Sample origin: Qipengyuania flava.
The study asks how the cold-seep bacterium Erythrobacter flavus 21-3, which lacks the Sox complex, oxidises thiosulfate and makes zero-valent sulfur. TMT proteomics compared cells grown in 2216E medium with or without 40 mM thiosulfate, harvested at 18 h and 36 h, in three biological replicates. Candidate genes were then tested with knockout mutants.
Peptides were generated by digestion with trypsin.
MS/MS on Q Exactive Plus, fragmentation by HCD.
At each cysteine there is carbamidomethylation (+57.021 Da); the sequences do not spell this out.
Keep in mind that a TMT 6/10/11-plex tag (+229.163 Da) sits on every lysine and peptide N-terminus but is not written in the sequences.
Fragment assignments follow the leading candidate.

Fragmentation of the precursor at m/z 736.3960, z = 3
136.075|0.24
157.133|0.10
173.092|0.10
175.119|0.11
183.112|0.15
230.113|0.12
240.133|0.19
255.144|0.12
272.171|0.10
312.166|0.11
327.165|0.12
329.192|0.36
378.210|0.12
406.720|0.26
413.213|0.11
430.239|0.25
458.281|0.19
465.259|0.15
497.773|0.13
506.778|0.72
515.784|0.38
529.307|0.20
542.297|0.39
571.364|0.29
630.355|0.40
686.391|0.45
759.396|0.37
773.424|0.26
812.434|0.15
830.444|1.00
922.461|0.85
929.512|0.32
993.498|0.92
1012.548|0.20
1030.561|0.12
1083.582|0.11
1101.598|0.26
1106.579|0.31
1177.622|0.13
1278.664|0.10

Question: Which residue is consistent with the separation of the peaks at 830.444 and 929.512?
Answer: Between the peaks lies a gap of 99.068, matching valine (V), for which the residue mass is 99.068.

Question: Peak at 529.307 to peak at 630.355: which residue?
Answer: Difference 101.048, in line with threonine (T) (residue mass 101.048).

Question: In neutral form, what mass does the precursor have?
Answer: Neutral mass: 2206.166 Da; formula: (m/z − 1.00728) × 3.

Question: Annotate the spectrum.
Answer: {"175.12": "y_1+", "272.17": "y_2+", "329.19": "y_3+", "430.24": "y_4+", "529.31": "y_5+", "630.36": "y_6+", "759.40": "y_7+", "922.46": "y_8+", "993.50": "y_9+", "1106.58": "y_10+", "1177.62": "y_11+", "1278.66": "y_12+", "458.28": "b_2+", "571.36": "b_3+", "686.39": "b_4+", "773.42": "b_5+", "830.44": "b_6+", "929.51": "b_7+", "1030.56": "b_8+", "1101.60": "b_9+", "255.14": "y_2-NH3+", "312.17": "y_3-NH3+", "413.21": "y_4-NH3+", "812.43": "b_6-H2O+", "1012.55": "b_8-H2O+", "1083.58": "b_9-H2O+", "173.09": "int. TA", "136.08": "immonium Y"}

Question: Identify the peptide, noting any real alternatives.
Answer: DLLDSGVTAIAYETVTGPR
Confidence in the match: 0.99

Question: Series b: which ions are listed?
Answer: b2, b3, b4, b5, b6, b7, b8 and b9.

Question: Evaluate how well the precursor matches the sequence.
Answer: m/z calculated: 736.3967. Resulting error: -1.0 ppm.